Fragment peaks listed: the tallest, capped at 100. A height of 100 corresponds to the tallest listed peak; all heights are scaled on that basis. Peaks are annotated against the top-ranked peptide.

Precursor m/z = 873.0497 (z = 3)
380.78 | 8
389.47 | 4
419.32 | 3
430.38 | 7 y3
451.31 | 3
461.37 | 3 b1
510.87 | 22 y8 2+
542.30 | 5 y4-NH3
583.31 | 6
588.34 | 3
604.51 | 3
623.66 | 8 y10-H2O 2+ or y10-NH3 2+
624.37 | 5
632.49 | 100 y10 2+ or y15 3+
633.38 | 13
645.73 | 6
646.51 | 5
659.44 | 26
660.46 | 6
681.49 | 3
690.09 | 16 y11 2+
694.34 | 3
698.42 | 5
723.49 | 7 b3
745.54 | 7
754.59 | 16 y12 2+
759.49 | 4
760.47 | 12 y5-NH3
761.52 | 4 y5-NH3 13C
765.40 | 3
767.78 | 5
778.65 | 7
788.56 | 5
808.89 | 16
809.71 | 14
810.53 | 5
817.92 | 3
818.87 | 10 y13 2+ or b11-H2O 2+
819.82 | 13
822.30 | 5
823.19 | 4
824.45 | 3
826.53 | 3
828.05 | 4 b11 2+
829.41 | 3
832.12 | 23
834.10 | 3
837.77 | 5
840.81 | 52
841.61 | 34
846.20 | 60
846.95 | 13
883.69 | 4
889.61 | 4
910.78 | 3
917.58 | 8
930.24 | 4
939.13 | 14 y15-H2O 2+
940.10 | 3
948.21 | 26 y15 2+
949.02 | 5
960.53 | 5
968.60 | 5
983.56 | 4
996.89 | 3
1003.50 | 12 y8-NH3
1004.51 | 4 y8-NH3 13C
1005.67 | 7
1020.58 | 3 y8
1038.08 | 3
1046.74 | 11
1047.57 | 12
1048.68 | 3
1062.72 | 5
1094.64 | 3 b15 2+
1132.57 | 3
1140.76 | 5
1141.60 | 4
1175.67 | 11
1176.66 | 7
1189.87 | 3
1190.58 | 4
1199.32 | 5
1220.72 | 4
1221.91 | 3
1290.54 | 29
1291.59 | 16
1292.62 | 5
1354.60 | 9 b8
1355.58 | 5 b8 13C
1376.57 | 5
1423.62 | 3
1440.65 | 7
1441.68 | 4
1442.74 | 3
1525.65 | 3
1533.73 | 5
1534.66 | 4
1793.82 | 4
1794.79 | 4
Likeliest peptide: [iTRAQ8plex]-RM[Oxidation]DEEEEDNEGGEW[Dioxidation]ERVR
Reliability: 85%
Alternative assignments: nothing close
Modified residues: an iTRAQ 8-plex tag on the N-terminus, oxidation on M2 and dioxidation on W14
Explained intensity: 32%
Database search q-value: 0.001
Protein match: Eukaryotic translation initiation factor 3 subunit C (Eif3c, B5DFC8)
Protein positions: 286-303
Neutral mass: 2616.127 Da

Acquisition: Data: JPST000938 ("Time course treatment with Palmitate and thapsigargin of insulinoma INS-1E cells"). The sample derives from Rattus rattus. Sample conditions: material: INS-1E insulinoma cells; strain: INS-1E. Cleaved with trypsin. Acquisition details: instrument LTQ Orbitrap Velos, fragmentation CID. Fragment masses are of low resolution, good to about 0.5 m/z.